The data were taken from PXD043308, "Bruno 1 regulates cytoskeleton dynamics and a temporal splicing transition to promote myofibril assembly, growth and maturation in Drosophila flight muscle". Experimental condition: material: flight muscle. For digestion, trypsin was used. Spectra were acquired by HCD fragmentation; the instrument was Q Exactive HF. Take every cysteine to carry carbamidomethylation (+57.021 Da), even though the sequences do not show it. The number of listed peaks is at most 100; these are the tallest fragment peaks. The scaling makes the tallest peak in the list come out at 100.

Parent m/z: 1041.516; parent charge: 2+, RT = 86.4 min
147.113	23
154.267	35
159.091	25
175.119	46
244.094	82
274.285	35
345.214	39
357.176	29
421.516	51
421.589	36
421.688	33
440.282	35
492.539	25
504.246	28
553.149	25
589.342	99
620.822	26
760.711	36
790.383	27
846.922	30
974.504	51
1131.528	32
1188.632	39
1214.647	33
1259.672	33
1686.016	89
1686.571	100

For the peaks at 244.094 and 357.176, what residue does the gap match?
The distance between the peaks is 113.082, which fits the residue mass of leucine or isoleucine (L/I), 113.084.

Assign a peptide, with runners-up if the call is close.
ENIFTM[Oxidation]AATLLACGIDPTK
Confidence in the match: 0.99

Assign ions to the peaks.
y1 at 147.113 | b2 at 244.094 | y3 at 345.214 | b3 at 357.176 | b4 at 504.246 | y7 at 790.383 | y9 at 974.504 | y11 at 1188.632 | y12 at 1259.672

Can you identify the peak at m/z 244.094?
mz=244.094; ion=b2; description=the first 2 residues (EN), charge 1+